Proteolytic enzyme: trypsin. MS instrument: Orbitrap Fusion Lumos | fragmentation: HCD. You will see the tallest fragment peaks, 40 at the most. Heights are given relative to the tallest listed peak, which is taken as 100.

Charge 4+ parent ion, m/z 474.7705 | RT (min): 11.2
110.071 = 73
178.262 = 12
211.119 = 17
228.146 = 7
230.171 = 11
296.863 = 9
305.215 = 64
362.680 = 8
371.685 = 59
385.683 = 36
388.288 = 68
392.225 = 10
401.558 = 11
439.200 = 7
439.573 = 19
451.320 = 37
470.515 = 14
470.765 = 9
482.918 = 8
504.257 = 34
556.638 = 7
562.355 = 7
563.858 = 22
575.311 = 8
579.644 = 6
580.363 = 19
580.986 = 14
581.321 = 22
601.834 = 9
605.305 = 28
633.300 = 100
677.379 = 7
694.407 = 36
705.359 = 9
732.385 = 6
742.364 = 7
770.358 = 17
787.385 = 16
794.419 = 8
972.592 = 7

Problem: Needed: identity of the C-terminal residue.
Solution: Residue: lysine (K).

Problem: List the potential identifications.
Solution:
#1 ARFEEHK(+304.21)NEK(+304.21) [confident]

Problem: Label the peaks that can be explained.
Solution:
b5	633.30
immonium H	110.07
intact tag	305.22
y1	451.32
b6++	385.68
y3	694.41
b4	504.26
a5	605.31
y4++	563.86
b8+++	439.57
y2	580.36
b2-NH3	211.12
b6	770.36
precursor-NH3++++	470.52
b7+++	401.56
b7++	601.83
precursor-NH3++++ M+1	470.77
b2	228.15
a6	742.36
y2-H2O	562.36
y3-NH3	677.38